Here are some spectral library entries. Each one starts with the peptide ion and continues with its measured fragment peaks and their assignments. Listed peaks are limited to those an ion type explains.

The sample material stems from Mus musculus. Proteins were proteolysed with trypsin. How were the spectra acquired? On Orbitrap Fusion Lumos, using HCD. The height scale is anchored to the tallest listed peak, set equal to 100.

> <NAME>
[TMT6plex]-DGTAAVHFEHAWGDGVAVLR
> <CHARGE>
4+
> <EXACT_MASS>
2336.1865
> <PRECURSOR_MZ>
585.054
mz 120.081 | abundance 4.01 | id imm(F)
mz 159.092 | abundance 55.42 | id imm(W)
mz 175.119 | abundance 22.13 | id y1
mz 209.103 | abundance 5.52 | id int. HA
mz 228.134 | abundance 4.14 | id int. GVA
mz 230.170 | abundance 4.79 | id tag ion
mz 257.140 | abundance 4.28 | id int. HF-CO
mz 267.109 | abundance 5.69 | id int. EH
mz 271.177 | abundance 12.50 | id y2-NH3
mz 285.135 | abundance 8.94 | id int. HF
mz 288.203 | abundance 8.68 | id y2
mz 338.146 | abundance 4.89 | id int. EHA
mz 345.197 | abundance 4.70 | id b1
mz 387.272 | abundance 13.06 | id y3
mz 396.167 | abundance 11.79 | id int. HFE-H2O
mz 414.178 | abundance 16.98 | id int. HFE
mz 432.218 | abundance 7.63 | id b10³⁺
mz 441.238 | abundance 42.48 | id b7²⁺
mz 458.309 | abundance 60.40 | id y4
mz 478.254 | abundance 4.52 | id y9-NH3²⁺
mz 485.215 | abundance 6.34 | id int. FEHA
mz 485.256 | abundance 5.57 | id b3-H2O
mz 503.267 | abundance 19.32 | id b3
mz 514.772 | abundance 20.25 | id b8²⁺
mz 546.309 | abundance 6.85 | id a4
mz 551.237 | abundance 5.13 | id int. HFEH
mz 557.377 | abundance 8.36 | id y5
mz 574.304 | abundance 53.56 | id b4
mz 575.273 | abundance 4.10 | id b14³⁺
mz 579.294 | abundance 72.75 | id b9²⁺
mz 594.280 | abundance 7.67 | id b15³⁺
mz 614.399 | abundance 69.82 | id y6
mz 617.346 | abundance 13.93 | id a5
mz 645.341 | abundance 95.75 | id b5
mz 647.823 | abundance 43.53 | id b10²⁺
mz 683.342 | abundance 29.37 | id b11²⁺
mz 716.414 | abundance 11.57 | id a6
mz 729.426 | abundance 23.80 | id y7
mz 744.409 | abundance 89.26 | id b6
mz 768.436 | abundance 5.21 | id y8-H2O
mz 786.447 | abundance 100.00 | id y8
mz 862.404 | abundance 3.96 | id b14²⁺
mz 881.468 | abundance 17.93 | id b7
mz 890.915 | abundance 6.98 | id b15²⁺
mz 972.526 | abundance 37.89 | id y9
mz 1028.535 | abundance 8.65 | id b8
mz 1043.563 | abundance 16.61 | id y10
mz 1157.578 | abundance 18.43 | id b9
mz 1180.621 | abundance 6.56 | id y11
mz 1309.664 | abundance 5.88 | id y12
Estimated probability: 99%

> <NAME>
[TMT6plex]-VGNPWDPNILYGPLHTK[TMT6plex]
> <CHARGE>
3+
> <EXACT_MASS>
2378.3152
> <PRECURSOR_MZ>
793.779
mz 136.076 | abundance 6.14 | id imm(Y)
mz 184.108 | abundance 4.20 | id int. NP-CO
mz 212.103 | abundance 22.83 | id int. NP
mz 230.170 | abundance 16.88 | id tag ion
mz 239.114 | abundance 2.09 | id int. HT
mz 298.690 | abundance 7.28 | id y3-H2O²⁺
mz 301.244 | abundance 4.32 | id a1
mz 307.695 | abundance 8.36 | id y3²⁺
mz 325.187 | abundance 9.64 | id int. PNI
mz 327.130 | abundance 3.57 | id int. DPN
mz 329.239 | abundance 6.19 | id b1
mz 376.276 | abundance 19.34 | id y1
mz 386.260 | abundance 5.68 | id b2
mz 399.166 | abundance 9.81 | id int. PWD
mz 405.225 | abundance 1.82 | id int. GPLH
mz 412.763 | abundance 2.74 | id y5²⁺
mz 441.274 | abundance 4.25 | id y6²⁺
mz 459.313 | abundance 3.90 | id y2-H2O
mz 472.308 | abundance 6.79 | id a3
mz 477.324 | abundance 38.70 | id y2
mz 500.303 | abundance 43.97 | id b3
mz 522.806 | abundance 2.14 | id y7²⁺
mz 596.372 | abundance 6.00 | id y3-H2O
mz 597.357 | abundance 4.86 | id b4
mz 614.382 | abundance 27.81 | id y3
mz 727.467 | abundance 5.77 | id y4
mz 755.440 | abundance 9.16 | id a5
mz 783.434 | abundance 13.89 | id b5
mz 806.508 | abundance 1.83 | id y5-H2O
mz 824.519 | abundance 14.82 | id y5
mz 863.530 | abundance 3.16 | id y6-H2O
mz 881.435 | abundance 3.48 | id b6-NH3
mz 881.540 | abundance 26.90 | id y6
mz 898.461 | abundance 100.00 | id b6
mz 1026.594 | abundance 2.22 | id y7-H2O
mz 1027.595 | abundance 2.22 | id y7-H2O+i
mz 1044.603 | abundance 18.13 | id y7
mz 1081.562 | abundance 3.97 | id a8
mz 1109.557 | abundance 26.12 | id b8
mz 1157.687 | abundance 7.43 | id y8
mz 1194.645 | abundance 3.81 | id a9
mz 1222.641 | abundance 7.06 | id b9
mz 1335.725 | abundance 2.74 | id b10
mz 1336.727 | abundance 3.48 | id b10+i
mz 1481.866 | abundance 1.82 | id y11
mz 1482.870 | abundance 2.71 | id y11+i
Estimated probability: 99%

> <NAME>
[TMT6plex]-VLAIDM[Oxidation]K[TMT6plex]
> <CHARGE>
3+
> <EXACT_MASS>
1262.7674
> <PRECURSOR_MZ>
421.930
mz 229.118 | abundance 1.48 | id int. ID
mz 230.170 | abundance 51.03 | id tag ion
mz 263.070 | abundance 1.19 | id int. DM[Oxidation]
mz 301.244 | abundance 23.54 | id a1
mz 329.239 | abundance 56.59 | id b1
mz 359.249 | abundance 1.03 | id y1-NH3
mz 376.276 | abundance 38.92 | id y1
mz 414.328 | abundance 9.32 | id a2
mz 442.323 | abundance 100.00 | id b2
mz 459.313 | abundance 27.27 | id y2-CH4SO
mz 485.365 | abundance 13.42 | id a3
mz 513.360 | abundance 98.63 | id b3
mz 523.311 | abundance 6.41 | id y2
mz 574.340 | abundance 37.45 | id y3-CH4SO
mz 598.449 | abundance 1.77 | id a4
mz 620.328 | abundance 1.86 | id y3-H2O
mz 626.444 | abundance 5.39 | id b4
mz 638.338 | abundance 7.63 | id y3
mz 687.424 | abundance 1.11 | id y4-CH4SO
mz 741.471 | abundance 7.41 | id b5
Estimated probability: 99%

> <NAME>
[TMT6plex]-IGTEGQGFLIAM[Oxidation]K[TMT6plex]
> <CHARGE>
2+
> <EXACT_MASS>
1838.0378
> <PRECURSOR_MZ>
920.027
mz 120.081 | abundance 6.32 | id imm(F)
mz 230.170 | abundance 100.00 | id tag ion
mz 315.259 | abundance 20.03 | id a1
mz 343.254 | abundance 19.82 | id b1
mz 376.276 | abundance 34.49 | id y1
mz 400.276 | abundance 11.28 | id b2
mz 459.313 | abundance 19.88 | id y2-CH4SO
mz 473.329 | abundance 6.65 | id a3
mz 501.323 | abundance 6.08 | id b3
mz 530.350 | abundance 27.50 | id y3-CH4SO
mz 602.371 | abundance 8.64 | id a4
mz 630.366 | abundance 18.08 | id b4
mz 643.435 | abundance 10.23 | id y4-CH4SO
mz 687.387 | abundance 9.33 | id b5
mz 756.518 | abundance 7.38 | id y5-CH4SO
mz 787.451 | abundance 7.71 | id a6
mz 815.440 | abundance 20.94 | id b6
mz 872.467 | abundance 14.93 | id b7
mz 960.607 | abundance 7.38 | id y7-CH4SO
mz 991.541 | abundance 13.94 | id a8
mz 992.542 | abundance 16.12 | id a8+i
mz 1019.537 | abundance 20.04 | id b8
mz 1020.535 | abundance 24.36 | id b8+i
mz 1132.619 | abundance 21.73 | id b9
mz 1145.688 | abundance 6.01 | id y9-CH4SO
mz 1217.710 | abundance 4.49 | id a10
mz 1245.705 | abundance 10.60 | id b10
Estimated probability: 99%

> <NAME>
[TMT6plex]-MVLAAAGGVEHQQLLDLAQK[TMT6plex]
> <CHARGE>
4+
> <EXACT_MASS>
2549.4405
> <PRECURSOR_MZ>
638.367
mz 199.180 | abundance 11.93 | id int. LL-CO
mz 227.175 | abundance 13.33 | id int. LL
mz 230.170 | abundance 48.14 | id tag ion
mz 266.125 | abundance 8.28 | id int. HQ
mz 361.211 | abundance 17.65 | id b1
mz 376.276 | abundance 100.00 | id y1
mz 460.279 | abundance 29.93 | id b2
mz 487.308 | abundance 31.01 | id y2-NH3
mz 504.334 | abundance 91.21 | id y2
mz 573.363 | abundance 43.46 | id b3
mz 575.371 | abundance 64.75 | id y3
mz 633.348 | abundance 15.25 | id b11²⁺
mz 633.850 | abundance 18.07 | id b11²⁺+i
mz 644.400 | abundance 64.94 | id b4
mz 688.454 | abundance 12.32 | id y4
mz 697.377 | abundance 37.13 | id b12²⁺
mz 715.437 | abundance 56.40 | id b5
mz 761.406 | abundance 47.24 | id b13²⁺
mz 761.907 | abundance 71.68 | id b13²⁺+i
mz 786.473 | abundance 18.55 | id b6
mz 803.482 | abundance 20.57 | id y5
mz 817.948 | abundance 16.61 | id b14²⁺
mz 818.449 | abundance 25.90 | id b14²⁺+i
mz 843.496 | abundance 8.37 | id b7
mz 900.517 | abundance 22.66 | id b8
mz 932.003 | abundance 22.96 | id b16²⁺
mz 999.585 | abundance 17.08 | id b9
mz 1128.628 | abundance 33.86 | id b10
Estimated probability: 99%

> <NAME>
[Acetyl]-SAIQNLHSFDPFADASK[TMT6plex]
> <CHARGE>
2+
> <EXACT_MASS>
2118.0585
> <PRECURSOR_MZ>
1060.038
mz 120.081 | abundance 3.02 | id imm(F)
mz 183.076 | abundance 11.80 | id b2-H2O
mz 215.114 | abundance 3.04 | id int. QN-CO
mz 217.133 | abundance 2.55 | id int. PF-CO
mz 223.155 | abundance 2.67 | id int. LH-CO
mz 225.098 | abundance 14.00 | id int. HS
mz 230.170 | abundance 29.93 | id tag ion
mz 242.150 | abundance 8.12 | id int. IQ
mz 243.109 | abundance 16.67 | id int. QN
mz 245.128 | abundance 2.64 | id int. PF
mz 251.150 | abundance 5.21 | id int. LH
mz 286.176 | abundance 17.99 | id a3
mz 313.187 | abundance 2.72 | id int. AIQ
mz 314.171 | abundance 43.73 | id b3
mz 338.182 | abundance 4.57 | id int. LHS
mz 356.193 | abundance 11.63 | id int. IQN
mz 365.193 | abundance 2.71 | id int. NLH
mz 376.276 | abundance 23.54 | id y1
mz 431.193 | abundance 4.85 | id int. DPFA
mz 442.230 | abundance 10.66 | id b4
mz 463.308 | abundance 20.89 | id y2
mz 487.194 | abundance 14.73 | id int. HSFD
mz 534.345 | abundance 55.96 | id y3
mz 539.246 | abundance 4.64 | id b5-NH3
mz 556.272 | abundance 17.21 | id b5
mz 649.372 | abundance 18.71 | id y4
mz 652.331 | abundance 2.96 | id b6-NH3
mz 669.356 | abundance 15.69 | id b6
mz 720.409 | abundance 14.88 | id y5
mz 778.421 | abundance 2.95 | id a7
mz 806.414 | abundance 9.52 | id b7
mz 867.476 | abundance 5.45 | id y6
mz 893.447 | abundance 5.30 | id b8
mz 946.518 | abundance 5.09 | id y7-H2O
mz 964.529 | abundance 100.00 | id y7
mz 1079.556 | abundance 11.26 | id y8
mz 1138.525 | abundance 3.36 | id b10-NH3
mz 1155.543 | abundance 7.10 | id b10
mz 1156.543 | abundance 7.12 | id b10+i
mz 1226.625 | abundance 10.49 | id y9
mz 1227.627 | abundance 11.76 | id y9+i
mz 1313.657 | abundance 16.98 | id y10
mz 1314.659 | abundance 23.18 | id y10+i
mz 1450.711 | abundance 5.74 | id y11
Estimated probability: 99%